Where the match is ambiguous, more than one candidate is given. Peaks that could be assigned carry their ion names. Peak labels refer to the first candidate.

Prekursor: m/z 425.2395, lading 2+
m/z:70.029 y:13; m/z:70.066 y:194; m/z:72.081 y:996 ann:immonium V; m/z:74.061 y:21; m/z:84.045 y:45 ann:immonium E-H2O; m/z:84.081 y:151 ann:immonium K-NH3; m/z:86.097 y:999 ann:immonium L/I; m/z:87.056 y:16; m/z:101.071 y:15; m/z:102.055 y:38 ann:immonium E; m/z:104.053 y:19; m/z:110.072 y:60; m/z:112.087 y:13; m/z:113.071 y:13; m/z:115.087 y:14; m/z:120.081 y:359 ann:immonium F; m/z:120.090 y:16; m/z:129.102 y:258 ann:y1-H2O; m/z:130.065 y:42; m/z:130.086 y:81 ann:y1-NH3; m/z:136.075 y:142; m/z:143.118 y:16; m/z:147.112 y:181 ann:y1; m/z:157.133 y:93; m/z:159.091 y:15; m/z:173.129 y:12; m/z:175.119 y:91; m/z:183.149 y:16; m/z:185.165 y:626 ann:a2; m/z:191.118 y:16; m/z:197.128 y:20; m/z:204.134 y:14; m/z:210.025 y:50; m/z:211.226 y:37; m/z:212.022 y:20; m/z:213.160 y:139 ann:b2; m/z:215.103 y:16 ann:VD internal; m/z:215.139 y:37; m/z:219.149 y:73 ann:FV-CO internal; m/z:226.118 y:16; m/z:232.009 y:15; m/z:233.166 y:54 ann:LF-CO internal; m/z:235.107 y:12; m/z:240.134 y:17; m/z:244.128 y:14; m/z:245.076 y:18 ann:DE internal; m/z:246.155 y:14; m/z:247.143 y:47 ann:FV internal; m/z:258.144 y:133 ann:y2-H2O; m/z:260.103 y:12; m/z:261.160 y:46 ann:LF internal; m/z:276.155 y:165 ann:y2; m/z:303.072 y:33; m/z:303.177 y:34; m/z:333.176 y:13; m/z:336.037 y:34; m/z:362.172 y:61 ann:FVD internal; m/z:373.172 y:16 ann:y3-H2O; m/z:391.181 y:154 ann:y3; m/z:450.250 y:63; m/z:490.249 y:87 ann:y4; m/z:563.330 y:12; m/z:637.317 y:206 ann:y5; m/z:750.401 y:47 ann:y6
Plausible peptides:
- VLFVDEK: confident
Formula: C40H64N8O12 | Calculated mass: 848.4644 Da | Precursor mass error: +0.1 ppm | Intensity explained: 79% | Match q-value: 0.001 | Measured neutral mass: 848.464 Da | Residues the ladder does not order: none

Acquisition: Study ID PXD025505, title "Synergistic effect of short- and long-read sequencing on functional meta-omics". Proteins co-extracted from frozen feces (Qiagen AllPrep, APP buffer precipitation); 1 µg run into one SDS gel band, in-gel reduction, alkylation and trypsin digestion; nanoLC-MS/MS with a 120 min gradient on a Q Exactive HF, data-dependent top-10. The sample: organism: human gut metagenome; material: feces; clinical group: healthy; extract: protein fraction from sequential DNA/RNA/protein extraction, in-gel tryptic digest. Protease: trypsin. MS/MS acquired on Q Exactive HF.